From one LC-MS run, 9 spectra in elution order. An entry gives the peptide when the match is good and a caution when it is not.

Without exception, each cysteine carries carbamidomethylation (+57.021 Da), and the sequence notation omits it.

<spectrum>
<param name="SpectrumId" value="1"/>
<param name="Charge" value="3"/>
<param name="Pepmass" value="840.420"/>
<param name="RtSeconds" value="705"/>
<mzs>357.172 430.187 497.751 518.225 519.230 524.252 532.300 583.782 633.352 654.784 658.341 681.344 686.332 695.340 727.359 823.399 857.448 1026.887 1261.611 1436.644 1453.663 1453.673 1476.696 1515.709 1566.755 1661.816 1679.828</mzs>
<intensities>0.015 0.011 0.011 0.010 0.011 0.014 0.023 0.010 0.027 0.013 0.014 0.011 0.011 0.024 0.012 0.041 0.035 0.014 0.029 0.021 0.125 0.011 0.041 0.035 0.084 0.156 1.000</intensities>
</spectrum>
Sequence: no confident match

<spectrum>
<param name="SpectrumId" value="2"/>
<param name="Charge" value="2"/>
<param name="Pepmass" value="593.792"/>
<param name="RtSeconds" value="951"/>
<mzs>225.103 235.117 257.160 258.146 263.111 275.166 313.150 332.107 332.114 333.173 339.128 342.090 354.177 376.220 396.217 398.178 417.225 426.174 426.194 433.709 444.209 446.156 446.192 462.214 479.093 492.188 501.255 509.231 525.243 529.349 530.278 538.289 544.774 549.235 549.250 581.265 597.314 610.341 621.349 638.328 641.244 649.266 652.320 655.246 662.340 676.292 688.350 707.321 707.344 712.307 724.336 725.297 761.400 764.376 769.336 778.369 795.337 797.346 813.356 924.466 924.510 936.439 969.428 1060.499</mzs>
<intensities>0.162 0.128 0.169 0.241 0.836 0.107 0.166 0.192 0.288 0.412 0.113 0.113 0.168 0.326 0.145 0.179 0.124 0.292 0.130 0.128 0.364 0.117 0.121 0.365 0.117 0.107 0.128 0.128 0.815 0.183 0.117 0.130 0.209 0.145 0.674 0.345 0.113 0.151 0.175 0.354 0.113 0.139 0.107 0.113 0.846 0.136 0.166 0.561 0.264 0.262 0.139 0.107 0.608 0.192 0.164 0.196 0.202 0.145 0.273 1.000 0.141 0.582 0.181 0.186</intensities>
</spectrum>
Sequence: HLSAGDMTVQK, 70%
Peak identities: y2-H2O = 257.160, y2-NH3 = 258.146, y2 = 275.166, b8-H2O++ = 398.178, b6 = 581.265, b7 = 712.307, y7 = 778.369, b8-H2O = 795.337, b8 = 813.356, y9 = 936.439

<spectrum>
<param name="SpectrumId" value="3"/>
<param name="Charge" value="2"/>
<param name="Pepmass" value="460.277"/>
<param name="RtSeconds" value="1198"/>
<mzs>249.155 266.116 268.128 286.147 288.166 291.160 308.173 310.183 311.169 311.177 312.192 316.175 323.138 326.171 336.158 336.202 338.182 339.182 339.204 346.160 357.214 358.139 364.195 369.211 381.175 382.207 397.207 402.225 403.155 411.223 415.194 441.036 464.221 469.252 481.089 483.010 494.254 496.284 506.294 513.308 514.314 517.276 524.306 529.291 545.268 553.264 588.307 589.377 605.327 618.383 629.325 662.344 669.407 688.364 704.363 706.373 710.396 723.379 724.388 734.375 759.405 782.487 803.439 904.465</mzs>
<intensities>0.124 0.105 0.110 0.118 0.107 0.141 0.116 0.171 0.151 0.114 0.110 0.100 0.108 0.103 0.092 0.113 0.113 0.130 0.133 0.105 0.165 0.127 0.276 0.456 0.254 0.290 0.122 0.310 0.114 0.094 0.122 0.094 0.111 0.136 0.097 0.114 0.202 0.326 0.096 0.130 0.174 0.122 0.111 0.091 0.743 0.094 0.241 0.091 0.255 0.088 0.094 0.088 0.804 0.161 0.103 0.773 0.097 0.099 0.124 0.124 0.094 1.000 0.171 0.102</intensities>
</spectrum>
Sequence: HLGVPIQR, 70%
Peak identities: y2-NH3 = 286.147, b3 = 308.173, int PIQ = 339.204, y4-NH3 = 496.284, y4 = 513.308, y6 = 669.407, y7 = 782.487

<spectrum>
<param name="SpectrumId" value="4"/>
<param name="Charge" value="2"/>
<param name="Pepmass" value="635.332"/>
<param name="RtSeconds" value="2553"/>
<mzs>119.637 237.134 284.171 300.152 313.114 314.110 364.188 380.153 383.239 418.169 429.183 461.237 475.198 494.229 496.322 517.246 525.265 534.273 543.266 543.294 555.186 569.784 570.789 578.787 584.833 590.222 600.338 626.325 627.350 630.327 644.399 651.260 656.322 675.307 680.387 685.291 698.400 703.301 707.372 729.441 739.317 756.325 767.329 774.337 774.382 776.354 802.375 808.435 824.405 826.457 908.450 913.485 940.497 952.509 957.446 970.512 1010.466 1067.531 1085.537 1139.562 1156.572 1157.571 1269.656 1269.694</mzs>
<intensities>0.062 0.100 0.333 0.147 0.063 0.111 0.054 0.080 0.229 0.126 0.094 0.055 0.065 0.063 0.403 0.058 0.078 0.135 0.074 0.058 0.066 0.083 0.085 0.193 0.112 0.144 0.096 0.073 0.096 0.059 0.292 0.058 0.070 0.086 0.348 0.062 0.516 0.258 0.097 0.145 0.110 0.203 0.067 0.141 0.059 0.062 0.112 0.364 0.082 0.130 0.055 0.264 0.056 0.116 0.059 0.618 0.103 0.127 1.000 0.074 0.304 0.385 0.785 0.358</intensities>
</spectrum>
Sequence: unassigned

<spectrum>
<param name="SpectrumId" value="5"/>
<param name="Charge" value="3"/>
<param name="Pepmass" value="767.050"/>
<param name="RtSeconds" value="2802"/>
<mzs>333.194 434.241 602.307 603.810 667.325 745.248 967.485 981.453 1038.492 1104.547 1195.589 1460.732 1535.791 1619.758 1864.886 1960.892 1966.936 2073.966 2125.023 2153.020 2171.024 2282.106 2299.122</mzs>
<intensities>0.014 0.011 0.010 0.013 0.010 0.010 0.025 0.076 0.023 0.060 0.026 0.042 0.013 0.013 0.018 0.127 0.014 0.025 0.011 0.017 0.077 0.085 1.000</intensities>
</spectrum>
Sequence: DFLLDLYSHVKNYETQTGR, 45%
Peak identities: y3 = 333.194, b10++ = 602.307, b8 = 967.485, b9 = 1104.547, y10 = 1195.589, b16 = 1966.936, b18 = 2125.023

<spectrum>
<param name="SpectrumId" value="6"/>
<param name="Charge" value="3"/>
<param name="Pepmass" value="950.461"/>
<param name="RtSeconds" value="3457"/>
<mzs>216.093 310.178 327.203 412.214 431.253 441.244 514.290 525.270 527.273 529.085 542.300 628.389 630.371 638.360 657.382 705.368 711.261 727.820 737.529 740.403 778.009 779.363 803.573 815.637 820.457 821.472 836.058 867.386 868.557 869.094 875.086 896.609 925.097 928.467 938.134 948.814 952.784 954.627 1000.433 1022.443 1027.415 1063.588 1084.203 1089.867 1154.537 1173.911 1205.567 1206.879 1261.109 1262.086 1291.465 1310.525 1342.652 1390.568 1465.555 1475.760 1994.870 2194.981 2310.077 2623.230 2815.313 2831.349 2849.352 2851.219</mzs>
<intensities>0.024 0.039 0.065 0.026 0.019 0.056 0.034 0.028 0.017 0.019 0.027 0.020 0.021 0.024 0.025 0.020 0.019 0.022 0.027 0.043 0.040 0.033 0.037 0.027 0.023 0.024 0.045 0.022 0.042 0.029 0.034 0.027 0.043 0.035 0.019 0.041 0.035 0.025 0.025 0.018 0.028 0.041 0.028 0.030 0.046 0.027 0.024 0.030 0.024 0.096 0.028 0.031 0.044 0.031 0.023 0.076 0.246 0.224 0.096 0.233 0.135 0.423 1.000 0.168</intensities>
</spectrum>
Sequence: QVVNTLTVPEVTHEDSGTYVCTASNK, 60%
Peak identities: b3-NH3 = 310.178, b3 = 327.203, b4 = 441.244, b5-NH3 = 525.270, y7 = 779.363, b10-H2O = 1063.588, y21++ = 1154.537, y23++ = 1262.086, y18 = 1994.870, y20 = 2194.981, p = 2849.352

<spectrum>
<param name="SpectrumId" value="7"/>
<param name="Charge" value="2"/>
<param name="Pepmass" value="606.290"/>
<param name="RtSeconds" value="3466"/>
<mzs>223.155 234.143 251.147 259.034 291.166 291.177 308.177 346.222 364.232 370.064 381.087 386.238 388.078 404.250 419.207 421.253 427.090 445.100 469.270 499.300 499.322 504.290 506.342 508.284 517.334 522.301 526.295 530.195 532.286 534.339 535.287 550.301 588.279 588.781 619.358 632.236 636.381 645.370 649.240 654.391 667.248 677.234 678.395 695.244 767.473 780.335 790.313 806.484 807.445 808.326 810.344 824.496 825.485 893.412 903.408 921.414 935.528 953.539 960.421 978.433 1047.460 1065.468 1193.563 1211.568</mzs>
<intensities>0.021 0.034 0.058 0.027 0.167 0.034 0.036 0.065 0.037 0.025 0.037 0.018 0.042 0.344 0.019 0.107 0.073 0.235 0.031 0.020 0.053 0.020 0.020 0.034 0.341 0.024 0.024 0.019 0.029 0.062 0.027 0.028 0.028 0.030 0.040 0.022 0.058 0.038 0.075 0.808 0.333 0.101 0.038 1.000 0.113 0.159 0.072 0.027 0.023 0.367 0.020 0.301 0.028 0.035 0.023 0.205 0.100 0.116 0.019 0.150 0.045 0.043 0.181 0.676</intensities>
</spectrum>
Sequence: unassigned

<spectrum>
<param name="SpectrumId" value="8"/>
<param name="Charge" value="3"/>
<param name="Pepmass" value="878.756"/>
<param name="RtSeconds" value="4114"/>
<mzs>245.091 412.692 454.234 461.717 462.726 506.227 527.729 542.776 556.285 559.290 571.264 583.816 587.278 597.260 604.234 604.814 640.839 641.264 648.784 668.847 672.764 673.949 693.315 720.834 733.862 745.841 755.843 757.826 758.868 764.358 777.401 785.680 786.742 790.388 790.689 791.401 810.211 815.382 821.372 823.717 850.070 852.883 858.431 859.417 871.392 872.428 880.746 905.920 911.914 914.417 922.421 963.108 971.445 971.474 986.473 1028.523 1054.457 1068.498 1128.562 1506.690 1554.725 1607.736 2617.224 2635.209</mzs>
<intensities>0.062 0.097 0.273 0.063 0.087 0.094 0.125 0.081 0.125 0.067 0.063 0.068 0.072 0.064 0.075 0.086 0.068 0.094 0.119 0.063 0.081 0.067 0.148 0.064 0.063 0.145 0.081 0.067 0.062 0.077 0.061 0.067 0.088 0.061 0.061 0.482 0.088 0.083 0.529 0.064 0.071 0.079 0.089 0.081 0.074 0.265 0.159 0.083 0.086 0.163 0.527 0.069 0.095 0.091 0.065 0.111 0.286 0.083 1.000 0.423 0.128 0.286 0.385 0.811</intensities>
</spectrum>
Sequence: ATVTELHQFTPLNEMTGAAQM[Oxidation]EAK, 90%
Mods: oxidation on M21
Molecular formula: C112H180N30O39S2
Bond coverage: 8 of 23
Order not fixed by the main ion series: A1-F9, P11-L12, N13-E14, A19-K24
Peak identities: y9++ = 461.717, b10-NH3++ = 556.285, y12++ = 648.784, y6 = 693.315, y7 = 764.358, b14++ = 791.401, y8 = 821.372, y9-CH4SO = 858.431, y9 = 922.421, b18++ = 971.474, b10 = 1128.562, y14 = 1506.690, y15 = 1607.736

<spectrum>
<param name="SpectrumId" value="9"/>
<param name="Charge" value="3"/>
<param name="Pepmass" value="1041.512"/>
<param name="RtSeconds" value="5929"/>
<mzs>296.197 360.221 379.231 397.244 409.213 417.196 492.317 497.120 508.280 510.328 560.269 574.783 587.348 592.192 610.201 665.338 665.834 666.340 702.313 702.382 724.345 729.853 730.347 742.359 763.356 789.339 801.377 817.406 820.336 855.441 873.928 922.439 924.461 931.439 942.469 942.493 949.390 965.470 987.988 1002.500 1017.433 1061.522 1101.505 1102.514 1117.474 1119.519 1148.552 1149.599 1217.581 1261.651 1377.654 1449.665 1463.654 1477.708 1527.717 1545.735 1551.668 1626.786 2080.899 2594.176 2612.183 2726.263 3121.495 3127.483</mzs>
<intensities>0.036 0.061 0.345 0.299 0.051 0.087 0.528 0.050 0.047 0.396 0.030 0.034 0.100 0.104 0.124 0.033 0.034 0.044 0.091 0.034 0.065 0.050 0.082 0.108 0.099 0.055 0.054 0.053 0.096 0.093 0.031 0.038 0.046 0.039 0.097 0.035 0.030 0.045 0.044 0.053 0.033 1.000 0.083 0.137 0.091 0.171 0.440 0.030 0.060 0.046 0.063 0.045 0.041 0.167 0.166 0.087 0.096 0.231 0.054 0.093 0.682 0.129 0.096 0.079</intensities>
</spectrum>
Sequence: GLQYLQEQGMLGTTPEDIAQFLQQEER, 35%
Peak identities: y9++ = 574.783, y16-H2O++ = 922.439, y16++ = 931.439, b8-H2O = 942.469, y17++ = 987.988, b10 = 1148.552, y10 = 1261.651

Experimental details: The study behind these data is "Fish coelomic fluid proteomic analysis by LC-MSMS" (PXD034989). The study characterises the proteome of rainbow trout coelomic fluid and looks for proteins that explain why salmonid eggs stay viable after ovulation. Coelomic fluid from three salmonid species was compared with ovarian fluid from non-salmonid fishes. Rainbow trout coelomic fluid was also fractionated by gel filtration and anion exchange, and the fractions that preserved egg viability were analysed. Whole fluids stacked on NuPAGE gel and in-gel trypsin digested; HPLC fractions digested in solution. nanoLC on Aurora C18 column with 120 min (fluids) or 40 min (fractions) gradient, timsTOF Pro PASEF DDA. Peptides were produced with trypsin as the protease. The data come from timsTOF Pro.